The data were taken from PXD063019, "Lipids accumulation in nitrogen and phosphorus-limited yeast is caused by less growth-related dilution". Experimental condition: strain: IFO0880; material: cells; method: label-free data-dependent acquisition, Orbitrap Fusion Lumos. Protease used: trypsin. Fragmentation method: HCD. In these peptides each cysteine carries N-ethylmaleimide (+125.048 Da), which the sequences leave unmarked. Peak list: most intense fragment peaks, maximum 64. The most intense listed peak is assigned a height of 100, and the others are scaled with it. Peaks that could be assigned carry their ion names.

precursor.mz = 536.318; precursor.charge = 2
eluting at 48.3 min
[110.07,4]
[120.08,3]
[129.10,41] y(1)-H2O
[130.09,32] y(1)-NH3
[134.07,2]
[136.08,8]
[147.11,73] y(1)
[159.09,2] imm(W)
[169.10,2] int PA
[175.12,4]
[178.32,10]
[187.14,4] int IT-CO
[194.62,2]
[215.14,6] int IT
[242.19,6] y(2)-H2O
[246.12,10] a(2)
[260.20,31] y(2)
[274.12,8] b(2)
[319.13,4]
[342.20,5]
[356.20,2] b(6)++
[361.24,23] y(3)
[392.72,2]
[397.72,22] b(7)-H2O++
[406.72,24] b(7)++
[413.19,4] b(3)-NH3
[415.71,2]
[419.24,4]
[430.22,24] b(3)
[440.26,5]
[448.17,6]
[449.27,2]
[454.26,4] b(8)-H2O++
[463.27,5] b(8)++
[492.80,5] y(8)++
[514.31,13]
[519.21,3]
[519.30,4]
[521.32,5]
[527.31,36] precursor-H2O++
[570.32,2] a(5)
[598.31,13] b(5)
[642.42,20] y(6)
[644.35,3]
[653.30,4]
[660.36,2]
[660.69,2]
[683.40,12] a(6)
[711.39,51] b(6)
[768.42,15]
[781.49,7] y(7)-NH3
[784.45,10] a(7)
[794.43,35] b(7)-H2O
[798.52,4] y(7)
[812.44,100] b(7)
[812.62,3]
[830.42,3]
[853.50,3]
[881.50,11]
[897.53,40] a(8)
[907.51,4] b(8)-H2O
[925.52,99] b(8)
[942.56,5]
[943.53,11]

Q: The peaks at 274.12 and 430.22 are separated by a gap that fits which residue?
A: Gap: 156.10 | Match: arginine (R) | Residue mass: 156.10

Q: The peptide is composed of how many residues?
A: The peptide is 9 residues long.

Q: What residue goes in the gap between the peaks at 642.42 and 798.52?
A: Delta = 156.10; match: arginine (R) (residue mass 156.10).

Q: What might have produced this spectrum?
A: SWRPAITLK, probability 0.99